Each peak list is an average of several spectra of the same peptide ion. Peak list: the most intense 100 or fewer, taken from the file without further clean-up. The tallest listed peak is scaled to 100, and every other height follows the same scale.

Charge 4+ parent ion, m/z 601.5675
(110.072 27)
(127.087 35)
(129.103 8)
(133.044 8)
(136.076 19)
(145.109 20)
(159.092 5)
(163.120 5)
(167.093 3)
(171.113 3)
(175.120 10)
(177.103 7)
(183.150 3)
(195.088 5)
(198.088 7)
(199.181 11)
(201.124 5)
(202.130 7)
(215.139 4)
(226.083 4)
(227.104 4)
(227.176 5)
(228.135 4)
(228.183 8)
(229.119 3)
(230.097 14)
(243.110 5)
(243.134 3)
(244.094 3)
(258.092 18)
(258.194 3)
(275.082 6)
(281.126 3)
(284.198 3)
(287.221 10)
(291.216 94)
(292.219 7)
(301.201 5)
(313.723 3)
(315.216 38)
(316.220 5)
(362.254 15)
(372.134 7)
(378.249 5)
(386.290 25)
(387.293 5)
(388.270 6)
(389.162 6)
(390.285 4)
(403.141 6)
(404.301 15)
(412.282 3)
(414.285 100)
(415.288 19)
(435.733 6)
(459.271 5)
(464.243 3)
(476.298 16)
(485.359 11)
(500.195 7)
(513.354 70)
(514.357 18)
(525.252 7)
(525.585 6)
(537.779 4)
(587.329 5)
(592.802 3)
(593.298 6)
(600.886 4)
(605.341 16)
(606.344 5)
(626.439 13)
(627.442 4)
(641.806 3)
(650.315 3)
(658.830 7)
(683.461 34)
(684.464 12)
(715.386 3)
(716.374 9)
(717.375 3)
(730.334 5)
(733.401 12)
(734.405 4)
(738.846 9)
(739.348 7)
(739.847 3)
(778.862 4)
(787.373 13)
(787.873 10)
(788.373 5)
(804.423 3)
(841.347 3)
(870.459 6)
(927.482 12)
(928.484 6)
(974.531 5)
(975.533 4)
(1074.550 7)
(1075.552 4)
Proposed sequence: (itraq4)-GLVVLGFPC(cam)NQFGHQENAK(itraq4) (confidence 99%)
Modified residues: an iTRAQ 4-plex tag on the N-terminus, carbamidomethylation on C9 and an iTRAQ 4-plex tag on K19
Calculated mass: 2402.2409 Da
Explained intensity: 78%
Fragment assignments: b_3 = 414.285 | y_1 = 291.216 | b_4 = 513.354 | b_2 = 315.216 | b_6 = 683.461 | imm. H = 110.072 | a_3 = 386.290 | cleaved tag = 145.109 | b_3 M+1 = 415.288 | b_4 M+1 = 514.357 | int PC(cam) = 258.092 | y_4 = 605.341 | y_3 = 476.298 | y_2 = 362.254 | int PC(cam)-CO = 230.097 | b_5 = 626.439 | y_12^2 = 787.373 | y_5 = 733.401 | b_6 M+1 = 684.464 | y_7 = 927.482 | a_4 = 485.359 | y_12^2 M+1 = 787.873 | a_2 = 287.221 | y_5-NH3 = 716.374 | y_11^2 = 738.846 | imm. C(cam) = 133.044 | y_1 M+1 = 292.219 | y_12^3 = 525.252 | y_10^2 = 658.830 | int PC(cam)N = 372.134 | int PC(cam)NQ = 500.195 | y_11^2 M+1 = 739.348 | b_1 = 202.130 | y_8 = 1074.550 | y_6^2 = 435.733 | int C(cam)N = 275.082 | y_6 = 870.459 | int C(cam)NQ = 403.141 | y_12^3 M+1 = 525.585 | y_7 M+1 = 928.484 | int NQ = 243.110 | y_11-NH3^2 = 730.334 | b_2 M+1 = 316.220 | y_12^2 M+2 = 788.373 | int GH = 195.088 | y_3-NH3 = 459.271 | y_4-H2O = 587.329 | a_3 M+1 = 387.293 | y_4 M+1 = 606.344 | y_8^2 = 537.779 | b_5 M+1 = 627.442 | int EN-H2O = 226.083 | y_12-NH3^2 = 778.862 | y_5 M+1 = 734.405 | y_8 M+1 = 1075.552 | int EN = 244.094 | y_10-NH3^2 = 650.315 | y_11^2 M+2 = 739.847 | y_9-H2O^2 = 592.802 | y_5-NH3 M+1 = 717.375 | y_5-H2O = 715.386 | int LG = 171.113 | int GH-CO = 167.093 | y_7^2 = 464.243

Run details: The sample material stems from Plasmodium falciparum. Fragmentation technique: HCD.